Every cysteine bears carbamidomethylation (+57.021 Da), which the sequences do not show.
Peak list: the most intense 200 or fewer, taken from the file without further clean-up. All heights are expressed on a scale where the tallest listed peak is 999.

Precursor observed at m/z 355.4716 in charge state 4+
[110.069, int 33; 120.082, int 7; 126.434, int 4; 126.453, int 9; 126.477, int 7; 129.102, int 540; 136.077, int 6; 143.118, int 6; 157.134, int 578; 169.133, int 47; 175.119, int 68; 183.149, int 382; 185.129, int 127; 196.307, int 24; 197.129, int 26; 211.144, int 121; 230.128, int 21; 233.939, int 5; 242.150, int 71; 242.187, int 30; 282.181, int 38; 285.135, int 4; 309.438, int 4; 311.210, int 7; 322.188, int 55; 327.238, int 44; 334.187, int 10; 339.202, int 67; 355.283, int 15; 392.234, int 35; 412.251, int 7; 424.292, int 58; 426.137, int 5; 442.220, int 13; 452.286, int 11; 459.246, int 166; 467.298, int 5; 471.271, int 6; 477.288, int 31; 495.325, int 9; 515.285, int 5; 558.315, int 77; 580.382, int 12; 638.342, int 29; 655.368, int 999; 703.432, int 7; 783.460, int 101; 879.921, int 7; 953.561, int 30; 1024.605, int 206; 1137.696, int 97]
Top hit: ALPLAGLKPVHFR
Confidence: near certain
PTMs: none | Formula: C68H111N19O14 | Theoretical neutral mass: 1417.8558 Da | Error: +1.1 ppm | Matched intensity: 82% | Bonds covered: 10 of 12 | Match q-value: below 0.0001 | Source protein: Phenylalanine ammonia-lyase (SMACR_05651, A0A8S8ZFE3) | Species: Sordaria macrospora
Peak identities:
110.069,imm. H
120.082,imm. F
157.134,a2
169.133,int PV-CO
175.119,y1
183.149,int LP-CO
185.129,b2
197.129,int PV
211.144,int LP
230.128,y3 2+
242.150,int LAG
242.187,int LK
282.181,b3
285.135,int HF
322.188,y2
334.187,int PVH
339.202,int PLAG
392.234,y6 2+
412.251,y11 3+
442.220,y3-NH3
452.286,int PLAGL
459.246,y3
477.288,y8 2+
558.315,y4
580.382,int PLAGLK
638.342,y5-NH3
655.368,y5
783.460,y6
953.561,y8
1024.605,y9
1137.696,y10

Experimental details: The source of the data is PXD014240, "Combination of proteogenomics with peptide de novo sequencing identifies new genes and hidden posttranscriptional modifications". The sample originates from Sordaria macrospora. Proteins were subjected to digestion with trypsin.